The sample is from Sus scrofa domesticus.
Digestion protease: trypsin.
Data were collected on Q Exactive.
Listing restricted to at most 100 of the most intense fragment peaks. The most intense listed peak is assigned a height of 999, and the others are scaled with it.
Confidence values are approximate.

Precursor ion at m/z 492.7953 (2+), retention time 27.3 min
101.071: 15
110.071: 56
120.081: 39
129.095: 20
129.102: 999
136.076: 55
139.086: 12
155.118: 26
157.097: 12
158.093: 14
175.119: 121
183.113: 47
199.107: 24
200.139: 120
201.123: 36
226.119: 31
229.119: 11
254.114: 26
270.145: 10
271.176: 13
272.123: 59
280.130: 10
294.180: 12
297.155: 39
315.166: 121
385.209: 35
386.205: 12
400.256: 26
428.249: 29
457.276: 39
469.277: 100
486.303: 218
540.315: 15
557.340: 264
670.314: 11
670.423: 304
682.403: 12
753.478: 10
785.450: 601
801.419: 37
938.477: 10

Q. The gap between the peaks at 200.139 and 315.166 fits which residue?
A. Peak-to-peak difference 115.027; matches aspartate (D), residue mass 115.027.

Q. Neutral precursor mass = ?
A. The neutral mass is 983.576 Da, from (m/z − 1.00728) × 2.

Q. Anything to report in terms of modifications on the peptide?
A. Modifications to report: none.

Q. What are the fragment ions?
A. y1-NH3 = 158.093; y1 = 175.119; b2-NH3 = 183.113; PT internal = 199.107; b2 = 200.139; DI-CO internal = 201.123; DI internal = 229.119; APT internal = 270.145; y2-NH3 = 271.176; b3-H2O = 297.155; b3 = 315.166; a4 = 400.256; b4 = 428.249; y8++ = 457.276; y4-NH3 = 469.277; y4 = 486.303; y5-NH3 = 540.315; y5 = 557.340; y6 = 670.423; y7 = 785.450

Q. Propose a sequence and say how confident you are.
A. {"AKDIAPTLR": "99%"}

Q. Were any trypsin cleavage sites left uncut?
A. Missed sites: 1, after K2.

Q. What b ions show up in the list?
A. b2, b3 and b4.

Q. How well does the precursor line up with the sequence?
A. With a calculated m/z of 492.7955, the error comes to -0.3 ppm.

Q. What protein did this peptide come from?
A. Haptoglobin (HP, Q8SPS7), residues 155 to 163 (shared; other genes: 4).